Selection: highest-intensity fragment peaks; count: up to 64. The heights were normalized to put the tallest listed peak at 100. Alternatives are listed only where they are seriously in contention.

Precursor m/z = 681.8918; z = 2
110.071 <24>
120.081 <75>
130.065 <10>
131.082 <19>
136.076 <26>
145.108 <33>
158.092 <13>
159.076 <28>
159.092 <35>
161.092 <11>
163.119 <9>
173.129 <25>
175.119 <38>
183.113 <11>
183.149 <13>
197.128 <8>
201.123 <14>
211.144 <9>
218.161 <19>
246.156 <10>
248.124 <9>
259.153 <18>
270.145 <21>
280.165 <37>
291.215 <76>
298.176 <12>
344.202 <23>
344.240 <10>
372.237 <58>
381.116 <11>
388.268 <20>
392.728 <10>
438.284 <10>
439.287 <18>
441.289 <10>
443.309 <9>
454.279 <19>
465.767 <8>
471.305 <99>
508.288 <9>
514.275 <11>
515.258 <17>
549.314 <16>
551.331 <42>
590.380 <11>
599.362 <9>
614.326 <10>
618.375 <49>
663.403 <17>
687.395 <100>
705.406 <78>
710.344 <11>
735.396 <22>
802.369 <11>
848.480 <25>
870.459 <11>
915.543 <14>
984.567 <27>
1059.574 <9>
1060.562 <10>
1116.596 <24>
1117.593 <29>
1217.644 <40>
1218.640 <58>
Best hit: [iTRAQ4plex]-NIVFSPLSISAA
Estimated probability: 99%
Close rivals: n/a
PTMs: an iTRAQ 4-plex tag on the N-terminus | Molecular formula: C60[13C]3H103N14[15N]O18 | Bond coverage: 8 of 11 | Neutral mass: 1361.769 Da | Termini: one end was not made by the enzyme
Assigned peaks:
120.081: imm F
145.108: intact tag
161.092: y2
248.124: y3
259.153: b1
280.165: SPL-18 internal
298.176: SPL internal
344.240: a2
372.237: b2
443.309: a3
454.279: b3-17
471.305: b3
590.380: a4
618.375: b4
687.395: b5-18
705.406: b5
915.543: b7
984.567: b8-18

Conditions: This sample is of Mus musculus origin. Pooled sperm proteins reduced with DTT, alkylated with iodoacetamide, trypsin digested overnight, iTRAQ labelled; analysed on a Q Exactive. Digestion protease: trypsin. Note that the instrument was Q Exactive.